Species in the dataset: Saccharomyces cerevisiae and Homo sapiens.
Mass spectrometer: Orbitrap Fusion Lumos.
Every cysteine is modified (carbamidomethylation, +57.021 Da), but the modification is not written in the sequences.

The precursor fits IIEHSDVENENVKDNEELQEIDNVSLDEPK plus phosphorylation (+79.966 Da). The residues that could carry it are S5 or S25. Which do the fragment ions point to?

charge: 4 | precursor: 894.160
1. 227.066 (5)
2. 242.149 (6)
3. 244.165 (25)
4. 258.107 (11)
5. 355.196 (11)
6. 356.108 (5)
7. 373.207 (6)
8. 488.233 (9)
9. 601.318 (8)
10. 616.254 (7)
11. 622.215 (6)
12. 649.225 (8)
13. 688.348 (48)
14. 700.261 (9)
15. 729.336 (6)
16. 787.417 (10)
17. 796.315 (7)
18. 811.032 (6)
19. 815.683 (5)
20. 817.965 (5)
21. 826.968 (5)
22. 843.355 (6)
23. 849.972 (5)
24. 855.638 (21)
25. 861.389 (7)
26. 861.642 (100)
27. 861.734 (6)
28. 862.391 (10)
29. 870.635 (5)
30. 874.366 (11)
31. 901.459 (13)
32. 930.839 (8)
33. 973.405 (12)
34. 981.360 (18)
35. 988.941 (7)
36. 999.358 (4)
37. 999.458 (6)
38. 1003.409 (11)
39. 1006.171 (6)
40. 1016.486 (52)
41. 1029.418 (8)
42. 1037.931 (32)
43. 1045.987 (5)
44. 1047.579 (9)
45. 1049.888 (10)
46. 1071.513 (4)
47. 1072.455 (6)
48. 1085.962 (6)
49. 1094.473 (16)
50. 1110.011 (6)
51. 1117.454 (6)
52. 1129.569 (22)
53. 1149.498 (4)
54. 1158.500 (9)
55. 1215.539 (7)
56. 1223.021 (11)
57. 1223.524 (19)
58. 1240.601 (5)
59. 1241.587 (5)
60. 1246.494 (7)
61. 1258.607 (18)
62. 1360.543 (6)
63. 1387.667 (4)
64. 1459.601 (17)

Modified at S5: IIEHS[Phospho]DVENENVKDNEELQEIDNVSLDEPK. Putting the modification on S5 matches y6 at 688.348, y9 at 1016.486 and b17(2+) at 1037.931; putting it on S25 does not.

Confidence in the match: secure, 99%
Ion assignments: 1016.486 y9 | 688.348 y6 | 1037.931 b17(2+) | 244.165 y2 | 1129.569 y10 | 1223.524 b20(2+) 13C | 1258.607 y11 | 1459.601 b12 | 1094.473 b18(2+) | 901.459 y8 | 973.405 b16(2+) | 874.366 b7 | 1003.409 b8 | 355.196 y3-H2O | 258.107 QE internal | 1223.021 b20(2+) | 787.417 y7 | 488.233 y4 | 1158.500 b19(2+) | 1029.418 b17-NH3(2+) | 601.318 y5 | 1246.494 b10 | 988.941 b17-H3PO4(2+) | 242.149 LQ internal | 1085.962 b18-NH3(2+) | 1117.454 b9 | 1360.543 b11 | 373.207 y3 | 999.458 y9-NH3 | 843.355 b14-NH3(2+) | 1241.587 y11-NH3 | 1240.601 y11-H2O | 815.683 b20(3+) | 1149.498 b19-H2O(2+)